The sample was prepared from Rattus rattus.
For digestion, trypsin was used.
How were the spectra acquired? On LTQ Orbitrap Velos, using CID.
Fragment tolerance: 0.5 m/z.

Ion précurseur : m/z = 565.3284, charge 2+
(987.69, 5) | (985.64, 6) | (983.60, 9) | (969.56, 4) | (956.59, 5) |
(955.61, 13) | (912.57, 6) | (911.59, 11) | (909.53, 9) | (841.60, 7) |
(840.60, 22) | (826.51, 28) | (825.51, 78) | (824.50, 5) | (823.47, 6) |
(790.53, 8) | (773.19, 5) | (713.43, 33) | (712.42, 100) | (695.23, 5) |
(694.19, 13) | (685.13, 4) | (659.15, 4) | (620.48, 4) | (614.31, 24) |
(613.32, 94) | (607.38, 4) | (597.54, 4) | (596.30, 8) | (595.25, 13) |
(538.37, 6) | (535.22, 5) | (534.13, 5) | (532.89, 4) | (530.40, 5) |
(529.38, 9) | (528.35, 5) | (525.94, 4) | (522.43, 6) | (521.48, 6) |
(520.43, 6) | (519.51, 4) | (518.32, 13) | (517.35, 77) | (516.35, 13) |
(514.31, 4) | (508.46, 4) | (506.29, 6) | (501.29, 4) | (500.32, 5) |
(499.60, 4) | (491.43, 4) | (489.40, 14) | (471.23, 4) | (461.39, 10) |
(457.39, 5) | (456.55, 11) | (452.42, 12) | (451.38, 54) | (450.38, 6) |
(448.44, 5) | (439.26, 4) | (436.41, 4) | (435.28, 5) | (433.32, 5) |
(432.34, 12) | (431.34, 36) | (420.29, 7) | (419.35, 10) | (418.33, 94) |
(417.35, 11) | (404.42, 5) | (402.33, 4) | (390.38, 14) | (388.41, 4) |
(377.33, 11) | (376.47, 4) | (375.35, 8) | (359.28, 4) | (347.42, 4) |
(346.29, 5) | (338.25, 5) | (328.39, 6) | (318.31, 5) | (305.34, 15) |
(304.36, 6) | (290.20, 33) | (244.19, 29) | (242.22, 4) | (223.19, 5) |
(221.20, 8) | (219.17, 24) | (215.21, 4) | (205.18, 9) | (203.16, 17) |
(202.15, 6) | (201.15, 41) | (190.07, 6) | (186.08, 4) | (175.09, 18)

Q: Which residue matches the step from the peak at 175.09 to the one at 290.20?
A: Observed difference: 115.11. Matching residue: aspartate (D). Residue mass: 115.03.

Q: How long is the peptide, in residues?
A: 7 residues long.

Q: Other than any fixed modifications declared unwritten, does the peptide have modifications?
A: Yes. Reportable: an iTRAQ 8-plex tag on the N-terminus.

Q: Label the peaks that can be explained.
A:
175.09 y1
290.20 y2
390.38 a1
418.33 b1
489.40 a2
516.35 y4
517.35 b2
518.32 b2 iso1
613.32 y5
614.31 y5 iso1
712.42 y6
713.43 y6 iso1
840.60 b5
841.60 b5 iso1
955.61 b6
956.59 b6 iso1

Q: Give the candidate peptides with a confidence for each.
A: (+304.21)-IVPPEDR
Posterior probability: 99%

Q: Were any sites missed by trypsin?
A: Count: 0.